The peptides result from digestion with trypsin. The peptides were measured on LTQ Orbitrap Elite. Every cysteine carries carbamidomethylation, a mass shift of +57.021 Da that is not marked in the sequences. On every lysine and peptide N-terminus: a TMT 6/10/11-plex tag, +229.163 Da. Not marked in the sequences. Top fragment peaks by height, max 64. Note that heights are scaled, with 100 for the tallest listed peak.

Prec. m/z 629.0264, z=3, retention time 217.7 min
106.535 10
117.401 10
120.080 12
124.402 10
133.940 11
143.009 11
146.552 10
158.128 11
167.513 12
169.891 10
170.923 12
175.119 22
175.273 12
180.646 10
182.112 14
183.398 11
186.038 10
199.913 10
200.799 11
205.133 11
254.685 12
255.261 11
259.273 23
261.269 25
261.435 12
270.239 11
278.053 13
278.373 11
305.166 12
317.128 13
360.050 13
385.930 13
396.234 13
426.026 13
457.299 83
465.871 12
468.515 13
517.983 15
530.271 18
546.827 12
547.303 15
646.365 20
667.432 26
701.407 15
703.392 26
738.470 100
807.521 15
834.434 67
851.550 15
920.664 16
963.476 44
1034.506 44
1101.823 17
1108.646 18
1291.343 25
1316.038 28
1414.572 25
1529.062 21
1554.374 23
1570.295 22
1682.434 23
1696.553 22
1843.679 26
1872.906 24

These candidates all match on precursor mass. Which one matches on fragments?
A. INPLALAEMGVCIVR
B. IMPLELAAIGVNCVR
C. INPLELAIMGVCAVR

(A)
Count the b and y ions that match: 11 for A, 1 for B and 3 for C.

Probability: 99%
Identified fragments:
175.119: y1
317.128: internal-GVC
457.299: b2
530.271: y4-17
547.303: y4
646.365: y5
667.432: b4
703.392: y6
738.470: b5
834.434: y7
851.550: b6
963.476: y8
1034.506: y9